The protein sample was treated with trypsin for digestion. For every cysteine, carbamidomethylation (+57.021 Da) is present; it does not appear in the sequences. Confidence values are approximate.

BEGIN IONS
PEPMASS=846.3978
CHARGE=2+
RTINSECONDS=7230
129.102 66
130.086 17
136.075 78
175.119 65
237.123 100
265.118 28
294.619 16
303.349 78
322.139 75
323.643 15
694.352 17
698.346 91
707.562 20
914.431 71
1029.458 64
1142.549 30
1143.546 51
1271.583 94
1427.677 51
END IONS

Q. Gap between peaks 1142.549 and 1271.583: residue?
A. The residue matching the gap of 129.034 is glutamate (E), residue mass 129.043.

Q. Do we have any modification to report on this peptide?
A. No reportable modification.

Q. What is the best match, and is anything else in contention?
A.
1. TYGVELDGYINYER: 99%

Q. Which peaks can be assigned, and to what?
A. 136.075 [imm. Y], 175.119 [y1], 237.123 [a2], 265.118 [b2], 322.139 [b3], 694.352 [y5], 914.431 [y7], 1029.458 [y8], 1142.549 [y9], 1271.583 [y10], 1427.677 [y12]